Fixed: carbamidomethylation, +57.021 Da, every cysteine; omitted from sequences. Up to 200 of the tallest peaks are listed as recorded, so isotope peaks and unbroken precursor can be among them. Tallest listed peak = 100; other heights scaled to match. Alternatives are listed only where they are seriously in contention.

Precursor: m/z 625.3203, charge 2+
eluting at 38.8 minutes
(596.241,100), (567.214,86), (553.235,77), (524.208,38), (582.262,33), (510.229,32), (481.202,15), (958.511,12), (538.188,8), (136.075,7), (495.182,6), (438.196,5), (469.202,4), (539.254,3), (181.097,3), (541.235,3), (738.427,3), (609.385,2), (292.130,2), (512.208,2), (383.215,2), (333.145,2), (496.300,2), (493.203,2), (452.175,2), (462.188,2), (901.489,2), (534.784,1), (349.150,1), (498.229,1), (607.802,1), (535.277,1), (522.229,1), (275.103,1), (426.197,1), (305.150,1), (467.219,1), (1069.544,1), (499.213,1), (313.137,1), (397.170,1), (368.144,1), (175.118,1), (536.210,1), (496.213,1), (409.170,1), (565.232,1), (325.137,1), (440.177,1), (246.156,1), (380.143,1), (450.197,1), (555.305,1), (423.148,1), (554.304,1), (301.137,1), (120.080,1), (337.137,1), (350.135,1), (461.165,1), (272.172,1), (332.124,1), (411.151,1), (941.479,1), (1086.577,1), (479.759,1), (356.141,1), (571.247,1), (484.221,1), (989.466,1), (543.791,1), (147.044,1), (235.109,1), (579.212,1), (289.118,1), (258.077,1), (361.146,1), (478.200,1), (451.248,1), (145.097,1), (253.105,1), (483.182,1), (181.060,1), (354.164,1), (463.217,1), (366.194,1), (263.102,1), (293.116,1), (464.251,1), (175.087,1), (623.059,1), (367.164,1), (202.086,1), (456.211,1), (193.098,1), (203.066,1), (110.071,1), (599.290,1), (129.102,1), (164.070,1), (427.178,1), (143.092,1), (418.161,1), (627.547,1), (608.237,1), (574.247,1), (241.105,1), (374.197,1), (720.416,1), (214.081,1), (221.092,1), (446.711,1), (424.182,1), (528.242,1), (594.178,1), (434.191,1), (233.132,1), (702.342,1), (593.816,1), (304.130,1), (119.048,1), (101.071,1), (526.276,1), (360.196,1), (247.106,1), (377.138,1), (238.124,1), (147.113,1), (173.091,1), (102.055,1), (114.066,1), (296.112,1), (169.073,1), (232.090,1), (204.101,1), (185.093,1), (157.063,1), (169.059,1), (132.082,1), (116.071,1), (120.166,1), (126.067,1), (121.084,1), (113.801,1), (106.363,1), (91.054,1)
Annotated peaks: 175.118 y1 +R, 246.156 y2 +A, 383.215 y3 +H, 496.300 y4 +I, 609.385 y5 +L, 738.427 y6 +E, 901.489 y7 +Y, 451.248 y7^2, 958.511 y8 +G, 479.759 y8^2, 1086.577 y9 +Q, 543.791 y9^2, 292.130 b2 +YQ, 349.150 b3 +G, 720.416 y6-H2O, 941.479 y8-NH3, 1069.544 y9-NH3, 534.784 y9-H2O^2, 535.277 y9-NH3^2, 275.103 b2-NH3, 332.124 b3-NH3, 101.071 Imm-Q, 102.055 Imm-E, 110.071 Imm-H, 136.075 Imm-Y
Best hit: YQGYELIHAR
Confidence: high
Lower-ranked matches: n/a
Error: +0.7 ppm
Explained intensity: 8%
Source protein: Chlorophyll a-b binding protein, chloroplastic (KIW84_013191, A0A9D5GXR9)
Protein positions: 118-127
Taxon: Pisum sativum
Order not fixed by the main ion series: none

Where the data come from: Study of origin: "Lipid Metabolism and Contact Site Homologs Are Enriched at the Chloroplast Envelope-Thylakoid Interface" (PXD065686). Species sampled: Lathyrus oleraceus. The study asks how lipids move from the chloroplast envelope to the thylakoid membrane, testing for direct membrane contacts. Pea chloroplast membranes were split into inner envelope and thylakoid fractions and then separated on continuous sucrose gradients. Serial gradient fractions were profiled by proteomics to find proteins enriched in an intermediate-density membrane population. Recorded for this sample: material: chloroplast membrane fraction; extract: sucrose gradient membrane fraction, in-gel tryptic digest. The proteins underwent trypsin digestion. The mass spectrometer used for acquisition was Orbitrap Eclipse.